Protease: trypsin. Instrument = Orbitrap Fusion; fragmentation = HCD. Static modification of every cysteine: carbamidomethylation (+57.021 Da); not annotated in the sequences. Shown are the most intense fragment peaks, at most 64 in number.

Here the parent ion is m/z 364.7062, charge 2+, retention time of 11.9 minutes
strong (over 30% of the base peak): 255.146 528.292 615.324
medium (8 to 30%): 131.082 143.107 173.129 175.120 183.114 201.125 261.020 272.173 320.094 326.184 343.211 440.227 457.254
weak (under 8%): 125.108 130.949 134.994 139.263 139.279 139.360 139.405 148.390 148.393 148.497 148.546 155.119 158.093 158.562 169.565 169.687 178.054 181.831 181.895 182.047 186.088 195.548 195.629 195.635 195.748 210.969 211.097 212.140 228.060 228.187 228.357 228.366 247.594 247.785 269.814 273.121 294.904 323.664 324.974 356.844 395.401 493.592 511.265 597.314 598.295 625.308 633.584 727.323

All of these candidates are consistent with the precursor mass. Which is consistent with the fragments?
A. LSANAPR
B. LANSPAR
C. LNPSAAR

Result: A, LSANAPR. Count the b and y ions that match: 7 for A, 3 for B and 2 for C.

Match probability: 99%
Explained peaks: y1-NH3 at 158.093, a2 at 173.129, y1 at 175.120, b2-H2O at 183.114, internal-AN at 186.088, b2 at 201.125, y2-NH3 at 255.146, y2 at 272.173, internal-SAN at 273.121, y3-NH3 at 326.184, y3 at 343.211, y4-NH3 at 440.227, y4 at 457.254, y5-NH3 at 511.265, y5 at 528.292, y6-H2O at 597.314, y6-NH3 at 598.295, y6 at 615.324